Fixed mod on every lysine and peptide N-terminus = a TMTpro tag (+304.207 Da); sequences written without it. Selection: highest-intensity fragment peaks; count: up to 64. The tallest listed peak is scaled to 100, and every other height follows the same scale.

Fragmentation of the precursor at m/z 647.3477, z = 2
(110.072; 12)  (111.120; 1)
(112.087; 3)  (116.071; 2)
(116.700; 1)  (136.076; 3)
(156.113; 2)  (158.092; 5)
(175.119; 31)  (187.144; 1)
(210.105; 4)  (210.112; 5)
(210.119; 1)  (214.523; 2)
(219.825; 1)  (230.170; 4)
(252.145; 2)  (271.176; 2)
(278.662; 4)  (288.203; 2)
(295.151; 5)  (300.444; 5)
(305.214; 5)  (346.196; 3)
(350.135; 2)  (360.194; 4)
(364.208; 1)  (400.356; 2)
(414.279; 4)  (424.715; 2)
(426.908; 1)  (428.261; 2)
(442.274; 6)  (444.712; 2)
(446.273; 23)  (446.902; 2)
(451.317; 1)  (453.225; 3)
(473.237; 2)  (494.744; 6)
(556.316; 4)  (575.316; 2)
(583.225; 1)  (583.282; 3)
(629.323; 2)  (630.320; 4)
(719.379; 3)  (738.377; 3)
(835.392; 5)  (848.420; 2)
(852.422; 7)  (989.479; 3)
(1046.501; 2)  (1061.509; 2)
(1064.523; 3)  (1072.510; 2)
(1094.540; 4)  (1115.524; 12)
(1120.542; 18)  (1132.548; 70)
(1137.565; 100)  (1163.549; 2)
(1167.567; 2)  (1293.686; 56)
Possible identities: {"HNYEGTLR": 0.99}
Chemical formula: C50[13C]7H89N15[15N]2O17 | Theoretical neutral mass: 1292.6798 Da | Mass error: +0.8 ppm | Matched intensity: 40% | Backbone bonds with an ion: 7 of 7 | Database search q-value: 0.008 | Species: Homo sapiens | Observed mass: 1292.681 Da | Stretches of unproven order: none
Fragment assignments: 1293.686 (p) | 175.119 (y1) | 446.273 (y4) | 110.072 (immonium H) | 852.422 (y7) | 494.744 (b6-18(2+)) | 442.274 (b1) | 158.092 (y1-17) | 305.214 (intact tag) | 835.392 (y7-17) | 556.316 (b2) | 414.279 (a1) | 453.225 (b5(2+)) | 738.377 (y6) | 136.076 (immonium Y) | 719.379 (b3) | 112.087 (immonium R-17) | 271.176 (y2-17) | 428.261 (y4-18) | 444.712 (b5-17(2+)) | 424.715 (b4(2+)) | 575.316 (y5) | 288.203 (y2) | 848.420 (b4) | 350.135 (internal YEG)

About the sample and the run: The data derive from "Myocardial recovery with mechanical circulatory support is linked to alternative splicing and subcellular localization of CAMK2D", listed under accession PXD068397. Sampled organism(s): Homo sapiens. The protease here was trypsin. MS/MS acquired on Q Exactive HF-X. The peak lists were processed by MaxQuant, which moves fragments of known charge to their 1+ m/z.